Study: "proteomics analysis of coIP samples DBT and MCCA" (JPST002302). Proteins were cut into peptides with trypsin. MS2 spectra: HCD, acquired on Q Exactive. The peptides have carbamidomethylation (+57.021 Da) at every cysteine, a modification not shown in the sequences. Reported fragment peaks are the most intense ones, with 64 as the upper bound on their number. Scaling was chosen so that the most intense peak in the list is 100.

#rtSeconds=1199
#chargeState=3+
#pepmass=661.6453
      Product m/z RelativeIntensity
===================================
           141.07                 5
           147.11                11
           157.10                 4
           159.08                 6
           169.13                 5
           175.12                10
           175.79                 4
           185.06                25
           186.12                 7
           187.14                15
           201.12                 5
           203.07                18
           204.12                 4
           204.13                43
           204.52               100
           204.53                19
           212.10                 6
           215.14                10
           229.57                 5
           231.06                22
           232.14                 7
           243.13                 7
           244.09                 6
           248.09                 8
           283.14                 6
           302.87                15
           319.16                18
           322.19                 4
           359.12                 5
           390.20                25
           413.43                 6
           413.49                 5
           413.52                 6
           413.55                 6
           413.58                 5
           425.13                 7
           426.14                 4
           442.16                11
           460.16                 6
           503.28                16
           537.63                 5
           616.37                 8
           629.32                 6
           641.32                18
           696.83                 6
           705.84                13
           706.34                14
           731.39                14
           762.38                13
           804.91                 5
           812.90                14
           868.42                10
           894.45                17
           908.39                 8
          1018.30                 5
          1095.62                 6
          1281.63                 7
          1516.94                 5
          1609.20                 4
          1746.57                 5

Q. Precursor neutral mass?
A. It is 1981.914 Da, since (m/z − 1.00728) × 3 gives that value.

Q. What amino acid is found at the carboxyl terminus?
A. K, that is, lysine.

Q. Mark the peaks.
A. 204.13 -> y2 | 390.20 -> y4 | 231.06 -> b2 | 203.07 -> a2 | 641.32 -> y12^2 | 319.16 -> y3 | 894.45 -> y8 | 503.28 -> y5 | 187.14 -> internal TL-28 | 706.34 -> y13^2+i | 731.39 -> y7 | 812.90 -> y15^2 | 705.84 -> y13^2 | 762.38 -> y14^2 | 147.11 -> y1 | 442.16 -> b4-18 | 868.42 -> y16-17^2 | 215.14 -> internal TL | 616.37 -> y6 | 186.12 -> y2-18 | 1281.63 -> y12 | 243.13 -> internal LE | 244.09 -> internal DQ | 696.83 -> y13-18^2 | 460.16 -> b4 | 359.12 -> b3

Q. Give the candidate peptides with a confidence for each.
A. DDQTLESGDKYDIIADGK (prob. 99%)

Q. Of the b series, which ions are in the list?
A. b2, b3 and b4.

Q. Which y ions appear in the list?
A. y1, y2, y3, y4, y5, y6, y7, y8, y12, y13, y14 and y15.

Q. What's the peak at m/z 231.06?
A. Ion: b2. m/z: 231.06. Corresponds to the first 2 residues (DD), charge 1+.